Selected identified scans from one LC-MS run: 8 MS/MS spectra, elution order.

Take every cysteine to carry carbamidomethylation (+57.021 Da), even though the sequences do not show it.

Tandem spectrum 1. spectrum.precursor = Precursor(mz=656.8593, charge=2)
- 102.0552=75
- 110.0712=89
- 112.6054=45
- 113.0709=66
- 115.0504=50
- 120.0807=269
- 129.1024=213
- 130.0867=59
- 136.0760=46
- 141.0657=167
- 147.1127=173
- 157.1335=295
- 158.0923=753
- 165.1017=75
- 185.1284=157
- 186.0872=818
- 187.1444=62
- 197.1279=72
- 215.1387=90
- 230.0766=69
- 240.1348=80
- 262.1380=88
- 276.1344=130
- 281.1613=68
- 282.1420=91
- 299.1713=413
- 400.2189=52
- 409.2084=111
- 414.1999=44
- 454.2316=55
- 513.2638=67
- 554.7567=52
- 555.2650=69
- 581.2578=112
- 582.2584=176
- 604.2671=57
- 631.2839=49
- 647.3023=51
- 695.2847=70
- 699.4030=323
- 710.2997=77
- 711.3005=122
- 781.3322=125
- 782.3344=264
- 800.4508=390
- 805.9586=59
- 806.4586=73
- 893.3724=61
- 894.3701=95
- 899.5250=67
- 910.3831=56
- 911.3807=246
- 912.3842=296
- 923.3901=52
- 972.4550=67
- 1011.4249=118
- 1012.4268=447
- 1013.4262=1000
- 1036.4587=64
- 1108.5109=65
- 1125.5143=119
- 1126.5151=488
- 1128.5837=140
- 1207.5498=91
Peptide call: ALDNVTPQVEVK (0.90)
Mods: none; Monoisotopic mass: 1311.7034 Da; Precursor mass error: +0.5 ppm; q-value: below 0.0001
Fragment matches:
- 102.0552=75 imm E
- 110.0712=89 unassigned
- 112.6054=45 unassigned
- 113.0709=66 unassigned
- 115.0504=50 unassigned
- 120.0807=269 unassigned
- 129.1024=213 y1-H2O
- 130.0867=59 y1-NH3
- 136.0760=46 unassigned
- 141.0657=167 unassigned
- 147.1127=173 y1
- 157.1335=295 a2
- 158.0923=753 unassigned
- 165.1017=75 unassigned
- 185.1284=157 b2
- 186.0872=818 unassigned
- 187.1444=62 unassigned
- 197.1279=72 unassigned
- 215.1387=90 unassigned
- 230.0766=69 unassigned
- 240.1348=80 unassigned
- 262.1380=88 unassigned
- 276.1344=130 unassigned
- 281.1613=68 unassigned
- 282.1420=91 b3-H2O
- 299.1713=413 unassigned
- 400.2189=52 unassigned
- 409.2084=111 unassigned
- 414.1999=44 b4
- 454.2316=55 unassigned
- 513.2638=67 b5
- 554.7567=52 unassigned
- 555.2650=69 unassigned
- 581.2578=112 unassigned
- 582.2584=176 unassigned
- 604.2671=57 unassigned
- 631.2839=49 unassigned
- 647.3023=51 unassigned
- 695.2847=70 unassigned
- 699.4030=323 y6
- 710.2997=77 unassigned
- 711.3005=122 unassigned
- 781.3322=125 unassigned
- 782.3344=264 unassigned
- 800.4508=390 y7
- 805.9586=59 unassigned
- 806.4586=73 unassigned
- 893.3724=61 unassigned
- 894.3701=95 unassigned
- 899.5250=67 y8
- 910.3831=56 unassigned
- 911.3807=246 unassigned
- 912.3842=296 unassigned
- 923.3901=52 unassigned
- 972.4550=67 unassigned
- 1011.4249=118 unassigned
- 1012.4268=447 unassigned
- 1013.4262=1000 unassigned
- 1036.4587=64 unassigned
- 1108.5109=65 unassigned
- 1125.5143=119 unassigned
- 1126.5151=488 unassigned
- 1128.5837=140 y10
- 1207.5498=91 unassigned
Another precursor seems to contribute: NALTEAEGDFDK [z=2] - 186.0872 b2 | 262.1380 y2 | 299.1713 b3 | 400.2189 b4 | 409.2084 y3 | 581.2578 y5 | 710.2997 y6 | 781.3322 y7 | 910.3831 y8 | 1011.4249 y9

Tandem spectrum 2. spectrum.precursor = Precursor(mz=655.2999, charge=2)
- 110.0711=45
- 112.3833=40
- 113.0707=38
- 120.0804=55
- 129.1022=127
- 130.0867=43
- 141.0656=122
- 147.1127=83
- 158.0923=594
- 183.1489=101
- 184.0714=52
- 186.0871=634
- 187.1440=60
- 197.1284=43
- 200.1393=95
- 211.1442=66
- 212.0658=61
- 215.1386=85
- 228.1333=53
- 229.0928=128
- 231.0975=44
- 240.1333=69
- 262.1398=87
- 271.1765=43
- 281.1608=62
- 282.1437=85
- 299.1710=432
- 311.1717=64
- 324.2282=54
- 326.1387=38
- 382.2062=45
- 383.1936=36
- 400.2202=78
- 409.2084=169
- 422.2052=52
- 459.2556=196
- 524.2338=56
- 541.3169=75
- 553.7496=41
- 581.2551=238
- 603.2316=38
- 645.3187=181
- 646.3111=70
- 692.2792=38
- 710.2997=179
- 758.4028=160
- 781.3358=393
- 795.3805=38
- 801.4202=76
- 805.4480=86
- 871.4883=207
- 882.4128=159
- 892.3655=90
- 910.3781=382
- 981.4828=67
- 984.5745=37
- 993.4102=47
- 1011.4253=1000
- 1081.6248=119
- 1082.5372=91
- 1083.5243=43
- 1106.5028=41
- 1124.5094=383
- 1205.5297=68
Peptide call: NALTEAEGDFDK (0.99)
Mods: none; Monoisotopic mass: 1308.5834 Da; Precursor mass error: +1.4 ppm; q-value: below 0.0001
Fragment matches:
- 110.0711=45 unassigned
- 112.3833=40 unassigned
- 113.0707=38 unassigned
- 120.0804=55 imm F
- 129.1022=127 y1-H2O
- 130.0867=43 y1-NH3
- 141.0656=122 unassigned
- 147.1127=83 y1
- 158.0923=594 a2
- 183.1489=101 unassigned
- 184.0714=52 unassigned
- 186.0871=634 b2
- 187.1440=60 internal LT-CO
- 197.1284=43 internal LT-H2O
- 200.1393=95 unassigned
- 211.1442=66 unassigned
- 212.0658=61 unassigned
- 215.1386=85 internal LT
- 228.1333=53 unassigned
- 229.0928=128 unassigned
- 231.0975=44 internal TE
- 240.1333=69 unassigned
- 262.1398=87 y2
- 271.1765=43 a3
- 281.1608=62 b3-H2O
- 282.1437=85 b3-NH3
- 299.1710=432 b3
- 311.1717=64 unassigned
- 324.2282=54 unassigned
- 326.1387=38 unassigned
- 382.2062=45 b4-H2O
- 383.1936=36 b4-NH3
- 400.2202=78 b4
- 409.2084=169 y3
- 422.2052=52 unassigned
- 459.2556=196 unassigned
- 524.2338=56 y4
- 541.3169=75 unassigned
- 553.7496=41 y10-H2O(2+)
- 581.2551=238 y5
- 603.2316=38 unassigned
- 645.3187=181 unassigned
- 646.3111=70 unassigned
- 692.2792=38 unassigned
- 710.2997=179 y6
- 758.4028=160 unassigned
- 781.3358=393 y7
- 795.3805=38 unassigned
- 801.4202=76 unassigned
- 805.4480=86 unassigned
- 871.4883=207 unassigned
- 882.4128=159 unassigned
- 892.3655=90 y8-H2O
- 910.3781=382 y8
- 981.4828=67 unassigned
- 984.5745=37 unassigned
- 993.4102=47 y9-H2O
- 1011.4253=1000 y9
- 1081.6248=119 unassigned
- 1082.5372=91 unassigned
- 1083.5243=43 unassigned
- 1106.5028=41 y10-H2O
- 1124.5094=383 y10
- 1205.5297=68 unassigned

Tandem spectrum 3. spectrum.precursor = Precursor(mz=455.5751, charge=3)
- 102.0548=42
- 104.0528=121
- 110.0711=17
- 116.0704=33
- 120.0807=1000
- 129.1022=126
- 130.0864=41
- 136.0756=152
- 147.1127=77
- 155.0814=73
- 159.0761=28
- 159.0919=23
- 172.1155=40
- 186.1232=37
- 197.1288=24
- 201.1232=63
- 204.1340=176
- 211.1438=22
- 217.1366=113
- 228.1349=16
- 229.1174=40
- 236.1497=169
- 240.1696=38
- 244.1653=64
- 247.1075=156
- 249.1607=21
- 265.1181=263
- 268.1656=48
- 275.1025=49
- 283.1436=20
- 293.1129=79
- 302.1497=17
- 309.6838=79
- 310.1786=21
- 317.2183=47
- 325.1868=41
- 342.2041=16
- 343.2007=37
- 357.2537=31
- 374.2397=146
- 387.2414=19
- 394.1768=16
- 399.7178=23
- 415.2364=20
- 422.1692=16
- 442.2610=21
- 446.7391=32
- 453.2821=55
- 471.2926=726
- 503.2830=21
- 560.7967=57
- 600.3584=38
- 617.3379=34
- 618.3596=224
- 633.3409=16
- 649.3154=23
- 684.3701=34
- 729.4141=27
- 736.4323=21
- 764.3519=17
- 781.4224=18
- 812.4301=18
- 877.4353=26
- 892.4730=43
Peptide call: MIDLYEKDLPK (0.99)
Mods: none; Monoisotopic mass: 1363.7057 Da; Precursor mass error: -1.7 ppm; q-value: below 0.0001
Fragment matches:
- 102.0548=42 imm E
- 104.0528=121 imm M
- 110.0711=17 unassigned
- 116.0704=33 unassigned
- 120.0807=1000 unassigned
- 129.1022=126 y1-H2O
- 130.0864=41 y1-NH3
- 136.0756=152 imm Y
- 147.1127=77 y1
- 155.0814=73 unassigned
- 159.0761=28 unassigned
- 159.0919=23 unassigned
- 172.1155=40 unassigned
- 186.1232=37 unassigned
- 197.1288=24 unassigned
- 201.1232=63 unassigned
- 204.1340=176 unassigned
- 211.1438=22 unassigned
- 217.1366=113 a2
- 228.1349=16 unassigned
- 229.1174=40 unassigned
- 236.1497=169 unassigned
- 240.1696=38 unassigned
- 244.1653=64 y2
- 247.1075=156 unassigned
- 249.1607=21 unassigned
- 265.1181=263 unassigned
- 268.1656=48 unassigned
- 275.1025=49 unassigned
- 283.1436=20 unassigned
- 293.1129=79 unassigned
- 302.1497=17 unassigned
- 309.6838=79 unassigned
- 310.1786=21 unassigned
- 317.2183=47 unassigned
- 325.1868=41 unassigned
- 342.2041=16 unassigned
- 343.2007=37 unassigned
- 357.2537=31 unassigned
- 374.2397=146 unassigned
- 387.2414=19 unassigned
- 394.1768=16 unassigned
- 399.7178=23 unassigned
- 415.2364=20 unassigned
- 422.1692=16 unassigned
- 442.2610=21 unassigned
- 446.7391=32 y7(2+)
- 453.2821=55 unassigned
- 471.2926=726 unassigned
- 503.2830=21 y8(2+)
- 560.7967=57 y9(2+)
- 600.3584=38 unassigned
- 617.3379=34 y10(2+)
- 618.3596=224 unassigned
- 633.3409=16 unassigned
- 649.3154=23 unassigned
- 684.3701=34 unassigned
- 729.4141=27 y6
- 736.4323=21 unassigned
- 764.3519=17 unassigned
- 781.4224=18 unassigned
- 812.4301=18 unassigned
- 877.4353=26 unassigned
- 892.4730=43 y7
Another precursor seems to contribute: EYFPGIGK [z=2] - 204.1340 y2 | 293.1129 b2 | 317.2183 y3 | 374.2397 y4 | 471.2926 y5 | 618.3596 y6 | 781.4224 y7

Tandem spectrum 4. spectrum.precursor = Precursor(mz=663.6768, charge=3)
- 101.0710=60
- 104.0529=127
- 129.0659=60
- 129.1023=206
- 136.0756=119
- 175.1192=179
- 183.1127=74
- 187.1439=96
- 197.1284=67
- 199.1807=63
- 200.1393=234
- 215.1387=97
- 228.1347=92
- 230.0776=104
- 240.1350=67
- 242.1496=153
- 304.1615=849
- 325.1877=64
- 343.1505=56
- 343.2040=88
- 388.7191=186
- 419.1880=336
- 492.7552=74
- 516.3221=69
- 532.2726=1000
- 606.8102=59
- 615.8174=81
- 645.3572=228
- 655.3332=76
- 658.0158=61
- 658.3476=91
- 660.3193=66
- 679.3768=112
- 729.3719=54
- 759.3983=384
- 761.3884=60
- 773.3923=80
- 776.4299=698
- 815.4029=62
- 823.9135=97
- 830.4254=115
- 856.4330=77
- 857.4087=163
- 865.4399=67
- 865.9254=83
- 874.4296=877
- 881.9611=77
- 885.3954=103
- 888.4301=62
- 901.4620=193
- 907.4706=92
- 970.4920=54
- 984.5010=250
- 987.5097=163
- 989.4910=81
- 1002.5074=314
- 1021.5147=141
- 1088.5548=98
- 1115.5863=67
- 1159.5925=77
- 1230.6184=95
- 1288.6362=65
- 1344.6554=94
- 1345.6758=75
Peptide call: AGLTTEKEATIDNIIDER (0.99)
Mods: none; Monoisotopic mass: 1988.0062 Da; Precursor mass error: +1.2 ppm; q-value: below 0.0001
Fragment matches:
- 101.0710=60 a2
- 104.0529=127 unassigned
- 129.0659=60 b2
- 129.1023=206 unassigned
- 136.0756=119 unassigned
- 175.1192=179 y1
- 183.1127=74 unassigned
- 187.1439=96 internal LT-CO
- 197.1284=67 internal LT-H2O
- 199.1807=63 unassigned
- 200.1393=234 internal NI-CO
- 215.1387=97 internal LT
- 228.1347=92 internal NI
- 230.0776=104 internal DN
- 240.1350=67 unassigned
- 242.1496=153 b3
- 304.1615=849 y2
- 325.1877=64 b4-H2O
- 343.1505=56 unassigned
- 343.2040=88 unassigned
- 388.7191=186 unassigned
- 419.1880=336 y3
- 492.7552=74 b10-H2O(2+)
- 516.3221=69 unassigned
- 532.2726=1000 y4
- 606.8102=59 b12-H2O(2+)
- 615.8174=81 b12(2+)
- 645.3572=228 y5
- 655.3332=76 unassigned
- 658.0158=61 unassigned
- 658.3476=91 unassigned
- 660.3193=66 unassigned
- 679.3768=112 unassigned
- 729.3719=54 b14(2+)
- 759.3983=384 y6
- 761.3884=60 unassigned
- 773.3923=80 y13(2+)
- 776.4299=698 unassigned
- 815.4029=62 y14-NH3(2+)
- 823.9135=97 y14(2+)
- 830.4254=115 b8
- 856.4330=77 unassigned
- 857.4087=163 unassigned
- 865.4399=67 y15-H2O(2+)
- 865.9254=83 y15-NH3(2+)
- 874.4296=877 y7
- 881.9611=77 unassigned
- 885.3954=103 unassigned
- 888.4301=62 unassigned
- 901.4620=193 b9
- 907.4706=92 unassigned
- 970.4920=54 y8-NH3
- 984.5010=250 b10-H2O
- 987.5097=163 y8
- 989.4910=81 unassigned
- 1002.5074=314 b10
- 1021.5147=141 unassigned
- 1088.5548=98 y9
- 1115.5863=67 b11
- 1159.5925=77 y10
- 1230.6184=95 b12
- 1288.6362=65 y11
- 1344.6554=94 b13
- 1345.6758=75 unassigned

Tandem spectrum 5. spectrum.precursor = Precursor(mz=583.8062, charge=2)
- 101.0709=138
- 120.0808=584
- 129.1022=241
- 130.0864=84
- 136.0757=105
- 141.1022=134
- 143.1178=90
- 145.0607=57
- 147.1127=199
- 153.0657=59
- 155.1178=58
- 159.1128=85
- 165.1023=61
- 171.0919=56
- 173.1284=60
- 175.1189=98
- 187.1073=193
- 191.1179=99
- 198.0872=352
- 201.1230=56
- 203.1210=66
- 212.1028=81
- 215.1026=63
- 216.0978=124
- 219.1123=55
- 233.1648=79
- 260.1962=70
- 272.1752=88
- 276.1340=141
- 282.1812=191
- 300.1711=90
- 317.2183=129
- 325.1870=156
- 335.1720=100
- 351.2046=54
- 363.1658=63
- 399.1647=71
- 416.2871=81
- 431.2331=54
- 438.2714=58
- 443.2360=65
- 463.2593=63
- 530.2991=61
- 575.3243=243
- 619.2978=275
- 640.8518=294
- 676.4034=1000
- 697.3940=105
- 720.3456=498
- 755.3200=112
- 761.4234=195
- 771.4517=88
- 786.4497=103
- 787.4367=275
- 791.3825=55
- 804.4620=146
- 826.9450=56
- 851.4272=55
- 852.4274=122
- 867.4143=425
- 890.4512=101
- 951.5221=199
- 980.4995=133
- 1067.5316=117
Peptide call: VSLFTGMNAAR (0.90)
Mods: none; Monoisotopic mass: 1165.5914 Da; Precursor mass error: +5.5 ppm; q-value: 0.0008
Fragment matches:
- 101.0709=138 unassigned
- 120.0808=584 imm F
- 129.1022=241 unassigned
- 130.0864=84 unassigned
- 136.0757=105 unassigned
- 141.1022=134 unassigned
- 143.1178=90 unassigned
- 145.0607=57 unassigned
- 147.1127=199 unassigned
- 153.0657=59 unassigned
- 155.1178=58 unassigned
- 159.1128=85 a2
- 165.1023=61 unassigned
- 171.0919=56 unassigned
- 173.1284=60 unassigned
- 175.1189=98 y1
- 187.1073=193 b2
- 191.1179=99 unassigned
- 198.0872=352 unassigned
- 201.1230=56 unassigned
- 203.1210=66 unassigned
- 212.1028=81 unassigned
- 215.1026=63 unassigned
- 216.0978=124 unassigned
- 219.1123=55 unassigned
- 233.1648=79 unassigned
- 260.1962=70 unassigned
- 272.1752=88 unassigned
- 276.1340=141 unassigned
- 282.1812=191 b3-H2O
- 300.1711=90 unassigned
- 317.2183=129 unassigned
- 325.1870=156 unassigned
- 335.1720=100 unassigned
- 351.2046=54 unassigned
- 363.1658=63 unassigned
- 399.1647=71 unassigned
- 416.2871=81 unassigned
- 431.2331=54 y4
- 438.2714=58 unassigned
- 443.2360=65 unassigned
- 463.2593=63 unassigned
- 530.2991=61 b5-H2O
- 575.3243=243 unassigned
- 619.2978=275 y6
- 640.8518=294 unassigned
- 676.4034=1000 unassigned
- 697.3940=105 unassigned
- 720.3456=498 y7
- 755.3200=112 unassigned
- 761.4234=195 unassigned
- 771.4517=88 unassigned
- 786.4497=103 unassigned
- 787.4367=275 unassigned
- 791.3825=55 unassigned
- 804.4620=146 unassigned
- 826.9450=56 unassigned
- 851.4272=55 unassigned
- 852.4274=122 unassigned
- 867.4143=425 y8
- 890.4512=101 unassigned
- 951.5221=199 unassigned
- 980.4995=133 y9
- 1067.5316=117 y10
Another precursor seems to contribute: GSAFQPYVGLK [z=2] - 145.0607 b2 | 147.1127 y1 | 216.0978 b3 | 260.1962 y2 | 317.2183 y3 | 363.1658 b4 | 416.2871 y4 | 676.4034 y6 | 804.4620 y7

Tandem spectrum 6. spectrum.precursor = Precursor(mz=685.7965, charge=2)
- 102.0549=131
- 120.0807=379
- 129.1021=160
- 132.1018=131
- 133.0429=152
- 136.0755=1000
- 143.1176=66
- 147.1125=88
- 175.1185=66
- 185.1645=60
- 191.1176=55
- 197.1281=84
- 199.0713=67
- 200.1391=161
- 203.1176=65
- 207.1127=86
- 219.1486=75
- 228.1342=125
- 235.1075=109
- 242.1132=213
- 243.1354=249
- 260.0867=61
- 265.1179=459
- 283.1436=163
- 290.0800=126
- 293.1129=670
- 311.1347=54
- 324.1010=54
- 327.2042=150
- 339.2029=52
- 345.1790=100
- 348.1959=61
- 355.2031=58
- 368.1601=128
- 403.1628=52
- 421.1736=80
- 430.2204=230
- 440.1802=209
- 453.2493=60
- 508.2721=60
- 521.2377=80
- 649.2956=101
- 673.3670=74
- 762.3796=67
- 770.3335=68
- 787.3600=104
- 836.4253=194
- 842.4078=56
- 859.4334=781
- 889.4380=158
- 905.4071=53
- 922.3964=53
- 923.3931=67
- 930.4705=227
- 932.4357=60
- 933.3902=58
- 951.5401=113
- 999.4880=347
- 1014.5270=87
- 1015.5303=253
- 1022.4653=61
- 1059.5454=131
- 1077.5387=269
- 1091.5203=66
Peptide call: NLTNTDQYCEL (0.90)
Mods: only the fixed ones; Monoisotopic mass: 1369.5820 Da; Precursor mass error: -2.6 ppm; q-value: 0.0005
Fragment matches:
- 102.0549=131 imm E
- 120.0807=379 unassigned
- 129.1021=160 unassigned
- 132.1018=131 y1
- 133.0429=152 imm C(cam)
- 136.0755=1000 imm Y
- 143.1176=66 unassigned
- 147.1125=88 unassigned
- 175.1185=66 unassigned
- 185.1645=60 unassigned
- 191.1176=55 unassigned
- 197.1281=84 unassigned
- 199.0713=67 unassigned
- 200.1391=161 a2
- 203.1176=65 unassigned
- 207.1127=86 unassigned
- 219.1486=75 unassigned
- 228.1342=125 b2
- 235.1075=109 unassigned
- 242.1132=213 unassigned
- 243.1354=249 y2-H2O
- 260.0867=61 unassigned
- 265.1179=459 unassigned
- 283.1436=163 unassigned
- 290.0800=126 unassigned
- 293.1129=670 unassigned
- 311.1347=54 unassigned
- 324.1010=54 unassigned
- 327.2042=150 unassigned
- 339.2029=52 unassigned
- 345.1790=100 unassigned
- 348.1959=61 unassigned
- 355.2031=58 unassigned
- 368.1601=128 unassigned
- 403.1628=52 y3-H2O
- 421.1736=80 y3
- 430.2204=230 unassigned
- 440.1802=209 unassigned
- 453.2493=60 unassigned
- 508.2721=60 unassigned
- 521.2377=80 unassigned
- 649.2956=101 unassigned
- 673.3670=74 unassigned
- 762.3796=67 unassigned
- 770.3335=68 b7-NH3
- 787.3600=104 b7
- 836.4253=194 unassigned
- 842.4078=56 unassigned
- 859.4334=781 unassigned
- 889.4380=158 unassigned
- 905.4071=53 unassigned
- 922.3964=53 unassigned
- 923.3931=67 unassigned
- 930.4705=227 unassigned
- 932.4357=60 unassigned
- 933.3902=58 b8-NH3
- 951.5401=113 unassigned
- 999.4880=347 unassigned
- 1014.5270=87 unassigned
- 1015.5303=253 unassigned
- 1022.4653=61 unassigned
- 1059.5454=131 unassigned
- 1077.5387=269 unassigned
- 1091.5203=66 unassigned
Another precursor seems to contribute: YEFAPIQNMEK [z=2] - 147.1125 y1 | 293.1129 b2 | 440.1802 b3 | 521.2377 y4 | 649.2956 y5 | 762.3796 y6 | 859.4334 y7 | 930.4705 y8 | 1077.5387 y9

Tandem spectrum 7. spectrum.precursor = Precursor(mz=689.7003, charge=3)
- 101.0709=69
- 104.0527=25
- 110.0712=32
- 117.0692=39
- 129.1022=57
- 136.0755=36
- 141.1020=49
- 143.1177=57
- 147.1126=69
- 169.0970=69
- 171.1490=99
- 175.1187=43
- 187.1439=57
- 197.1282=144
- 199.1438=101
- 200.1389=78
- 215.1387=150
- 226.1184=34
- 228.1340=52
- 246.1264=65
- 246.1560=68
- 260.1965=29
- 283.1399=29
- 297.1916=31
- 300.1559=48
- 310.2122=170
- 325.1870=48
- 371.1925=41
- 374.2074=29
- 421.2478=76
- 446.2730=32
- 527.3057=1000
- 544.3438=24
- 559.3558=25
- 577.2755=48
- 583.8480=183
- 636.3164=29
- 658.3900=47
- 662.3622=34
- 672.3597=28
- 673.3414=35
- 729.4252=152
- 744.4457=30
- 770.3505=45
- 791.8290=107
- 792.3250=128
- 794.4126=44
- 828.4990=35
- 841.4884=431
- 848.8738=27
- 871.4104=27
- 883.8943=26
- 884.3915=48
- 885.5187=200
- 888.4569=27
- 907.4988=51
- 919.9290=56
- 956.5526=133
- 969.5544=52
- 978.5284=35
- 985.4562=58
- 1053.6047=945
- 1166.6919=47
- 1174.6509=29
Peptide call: VVVDAGDSQNLQPGQIVTAR (0.99)
Mods: none; Monoisotopic mass: 2066.0756 Da; Precursor mass error: +1.7 ppm; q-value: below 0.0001; Source protein: DNA-directed RNA polymerase subunit beta' (rpoC, A0A139L2T7)
Fragment matches:
- 101.0709=69 imm Q
- 104.0527=25 unassigned
- 110.0712=32 unassigned
- 117.0692=39 unassigned
- 129.1022=57 unassigned
- 136.0755=36 unassigned
- 141.1020=49 unassigned
- 143.1177=57 unassigned
- 147.1126=69 unassigned
- 169.0970=69 unassigned
- 171.1490=99 a2
- 175.1187=43 y1
- 187.1439=57 unassigned
- 197.1282=144 unassigned
- 199.1438=101 b2
- 200.1389=78 unassigned
- 215.1387=150 unassigned
- 226.1184=34 unassigned
- 228.1340=52 unassigned
- 246.1264=65 unassigned
- 246.1560=68 y2
- 260.1965=29 unassigned
- 283.1399=29 unassigned
- 297.1916=31 unassigned
- 300.1559=48 unassigned
- 310.2122=170 unassigned
- 325.1870=48 unassigned
- 371.1925=41 unassigned
- 374.2074=29 unassigned
- 421.2478=76 y8(2+)
- 446.2730=32 y4
- 527.3057=1000 unassigned
- 544.3438=24 unassigned
- 559.3558=25 y5
- 577.2755=48 unassigned
- 583.8480=183 unassigned
- 636.3164=29 unassigned
- 658.3900=47 unassigned
- 662.3622=34 unassigned
- 672.3597=28 unassigned
- 673.3414=35 unassigned
- 729.4252=152 unassigned
- 744.4457=30 unassigned
- 770.3505=45 unassigned
- 791.8290=107 unassigned
- 792.3250=128 unassigned
- 794.4126=44 unassigned
- 828.4990=35 unassigned
- 841.4884=431 y8
- 848.8738=27 unassigned
- 871.4104=27 b9
- 883.8943=26 unassigned
- 884.3915=48 unassigned
- 885.5187=200 unassigned
- 888.4569=27 unassigned
- 907.4988=51 unassigned
- 919.9290=56 unassigned
- 956.5526=133 unassigned
- 969.5544=52 y9
- 978.5284=35 unassigned
- 985.4562=58 b10
- 1053.6047=945 unassigned
- 1166.6919=47 unassigned
- 1174.6509=29 unassigned

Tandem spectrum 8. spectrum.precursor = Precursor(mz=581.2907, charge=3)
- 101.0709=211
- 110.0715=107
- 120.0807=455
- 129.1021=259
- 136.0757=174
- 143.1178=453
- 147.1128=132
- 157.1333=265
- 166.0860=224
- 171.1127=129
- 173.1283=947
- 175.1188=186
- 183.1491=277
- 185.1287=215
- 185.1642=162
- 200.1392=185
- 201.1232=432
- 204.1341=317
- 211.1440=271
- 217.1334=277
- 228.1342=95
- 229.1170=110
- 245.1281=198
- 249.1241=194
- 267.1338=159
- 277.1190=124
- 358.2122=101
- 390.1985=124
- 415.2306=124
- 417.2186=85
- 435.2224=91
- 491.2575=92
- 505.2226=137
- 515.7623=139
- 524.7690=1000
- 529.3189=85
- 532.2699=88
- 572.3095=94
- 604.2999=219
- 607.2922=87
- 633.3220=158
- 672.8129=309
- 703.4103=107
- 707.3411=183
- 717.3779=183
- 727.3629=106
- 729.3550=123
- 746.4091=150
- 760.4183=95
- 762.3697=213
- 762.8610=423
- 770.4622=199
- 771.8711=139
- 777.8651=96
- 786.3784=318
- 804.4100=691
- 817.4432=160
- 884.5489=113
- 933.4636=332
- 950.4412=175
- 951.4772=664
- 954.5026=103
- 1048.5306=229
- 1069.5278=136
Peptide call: SIQNMVDHALTIEDR (0.99)
Mods: none; Monoisotopic mass: 1740.8465 Da; Precursor mass error: +2.2 ppm; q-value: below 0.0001
Fragment matches:
- 101.0709=211 imm Q
- 110.0715=107 imm H
- 120.0807=455 unassigned
- 129.1021=259 unassigned
- 136.0757=174 unassigned
- 143.1178=453 unassigned
- 147.1128=132 unassigned
- 157.1333=265 unassigned
- 166.0860=224 unassigned
- 171.1127=129 unassigned
- 173.1283=947 a2
- 175.1188=186 y1
- 183.1491=277 unassigned
- 185.1287=215 unassigned
- 185.1642=162 unassigned
- 200.1392=185 unassigned
- 201.1232=432 b2
- 204.1341=317 unassigned
- 211.1440=271 unassigned
- 217.1334=277 unassigned
- 228.1342=95 unassigned
- 229.1170=110 unassigned
- 245.1281=198 unassigned
- 249.1241=194 unassigned
- 267.1338=159 unassigned
- 277.1190=124 unassigned
- 358.2122=101 unassigned
- 390.1985=124 unassigned
- 415.2306=124 unassigned
- 417.2186=85 unassigned
- 435.2224=91 unassigned
- 491.2575=92 unassigned
- 505.2226=137 unassigned
- 515.7623=139 unassigned
- 524.7690=1000 unassigned
- 529.3189=85 unassigned
- 532.2699=88 y4
- 572.3095=94 unassigned
- 604.2999=219 unassigned
- 607.2922=87 unassigned
- 633.3220=158 y5
- 672.8129=309 unassigned
- 703.4103=107 unassigned
- 707.3411=183 y12(2+)
- 717.3779=183 unassigned
- 727.3629=106 unassigned
- 729.3550=123 unassigned
- 746.4091=150 y6
- 760.4183=95 unassigned
- 762.3697=213 y13-H2O(2+)
- 762.8610=423 y13-NH3(2+)
- 770.4622=199 unassigned
- 771.8711=139 unassigned
- 777.8651=96 unassigned
- 786.3784=318 unassigned
- 804.4100=691 unassigned
- 817.4432=160 y7
- 884.5489=113 unassigned
- 933.4636=332 unassigned
- 950.4412=175 unassigned
- 951.4772=664 unassigned
- 954.5026=103 y8
- 1048.5306=229 unassigned
- 1069.5278=136 y9

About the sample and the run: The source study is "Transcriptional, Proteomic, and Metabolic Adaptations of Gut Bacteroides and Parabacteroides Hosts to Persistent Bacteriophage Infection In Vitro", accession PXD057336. Proteins were cut into peptides with trypsin. Measured on Orbitrap Exploris 480 (HCD).